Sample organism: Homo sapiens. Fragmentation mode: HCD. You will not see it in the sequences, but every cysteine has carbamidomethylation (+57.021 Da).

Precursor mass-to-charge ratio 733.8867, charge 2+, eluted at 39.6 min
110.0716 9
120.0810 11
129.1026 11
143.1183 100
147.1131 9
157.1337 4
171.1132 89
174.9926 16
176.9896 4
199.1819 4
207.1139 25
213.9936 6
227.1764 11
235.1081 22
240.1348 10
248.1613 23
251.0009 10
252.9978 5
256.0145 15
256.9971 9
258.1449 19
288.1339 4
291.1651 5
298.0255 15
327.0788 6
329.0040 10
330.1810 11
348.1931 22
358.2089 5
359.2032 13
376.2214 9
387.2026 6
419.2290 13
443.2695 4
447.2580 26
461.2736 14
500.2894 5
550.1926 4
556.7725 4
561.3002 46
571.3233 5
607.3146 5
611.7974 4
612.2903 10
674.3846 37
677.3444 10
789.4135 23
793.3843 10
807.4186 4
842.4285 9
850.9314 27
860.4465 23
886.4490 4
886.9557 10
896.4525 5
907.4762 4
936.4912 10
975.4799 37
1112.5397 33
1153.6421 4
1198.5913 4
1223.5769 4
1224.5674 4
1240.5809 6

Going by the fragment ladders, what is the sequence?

Precursor m/z 733.8867 at 2+ works out to 1465.759 Da neutral mass.

The y series is read from the C-terminus and starts from water plus a proton (19.018):
y1 147.1131: +128.0953 = K
y2 248.1613: +101.0482 = T
y3 376.2214: +128.0601 = Q
y4 447.2580: +71.0366 = A
y5 561.3002: +114.0422 = N
y6 674.3846: +113.0844 = L/I
y7 789.4135: +115.0289 = D
y8 860.4465: +71.0330 = A
y9 975.4799: +115.0334 = D
y10 1112.5397: +137.0598 = H
Step from the final y ion to the whole peptide (MH+): 354.23 = an open gap

b series, read from the N-terminus, beginning at a proton (1.007):
b2 227.1764: +226.1691 = a gap consistent with L/I + L/I
b 793.3843: +566.2079 = an open gap

The complement of y 1112.5397 lies 128.06 from b 227.1764: Q

These steps get as far as <gap 226.1691>QHDADLNAQTK, leaving the gaps open. L stands for leucine or isoleucine, which have the same mass.

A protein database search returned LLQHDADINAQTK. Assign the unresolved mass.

226.1691 = LL (calculated 226.168)
Whole peptide: calculated 1465.753 Da, measured 1465.759.

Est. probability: 99%
Fragment assignments: 147.11 [y1 +K], 248.16 [y2 +T], 376.22 [y3 +Q], 447.26 [y4 +A], 561.30 [y5 +N], 674.38 [y6 +I], 789.41 [y7 +D], 860.45 [y8 +A], 975.48 [y9 +D], 1112.54 [y10 +H], 556.77 [y10^2+], 677.34 [y12^2+ +LQ], 227.18 [b2 +LL], 793.38 [b7], 129.10 [y1-18], 358.21 [y3-18], 1223.58 [y11-17], 611.80 [y11-18^2+], 612.29 [y11-17^2+], 199.18 [a2], 110.07 [immonium H]